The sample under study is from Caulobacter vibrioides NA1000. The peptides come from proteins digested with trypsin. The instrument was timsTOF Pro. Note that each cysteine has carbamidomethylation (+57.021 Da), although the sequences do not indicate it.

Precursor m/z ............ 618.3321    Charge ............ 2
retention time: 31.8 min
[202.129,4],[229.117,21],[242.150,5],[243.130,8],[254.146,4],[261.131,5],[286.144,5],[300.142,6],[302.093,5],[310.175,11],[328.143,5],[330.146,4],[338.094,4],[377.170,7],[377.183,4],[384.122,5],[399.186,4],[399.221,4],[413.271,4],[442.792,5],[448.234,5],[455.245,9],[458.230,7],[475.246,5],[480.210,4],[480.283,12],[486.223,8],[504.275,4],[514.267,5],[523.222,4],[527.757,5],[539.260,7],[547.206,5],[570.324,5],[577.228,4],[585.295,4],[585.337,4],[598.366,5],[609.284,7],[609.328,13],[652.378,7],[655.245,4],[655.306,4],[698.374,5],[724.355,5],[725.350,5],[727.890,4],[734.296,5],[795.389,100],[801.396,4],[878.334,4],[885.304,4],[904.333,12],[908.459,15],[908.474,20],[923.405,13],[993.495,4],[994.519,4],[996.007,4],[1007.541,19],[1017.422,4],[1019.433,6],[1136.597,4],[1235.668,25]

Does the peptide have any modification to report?
No, none to report.

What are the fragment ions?
310.175  y_2
480.283  y_4
609.328  y_5
724.355  y_6
795.389  y_7
908.474  y_8
1007.541  y_9
504.275  y_9++
1136.597  y_10
229.117  b_2

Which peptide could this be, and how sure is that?
VEVIADEGIYK, probability 99%

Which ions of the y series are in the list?
y2, y4, y5, y6, y7, y8, y9 and y10.

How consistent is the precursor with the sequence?
theoretical_mz=618.3295; error=+4.1 ppm.

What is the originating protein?
Repair PSII-family membrane protein (CCNA_03570, A0A0H3CFA7), residues 157 to 167.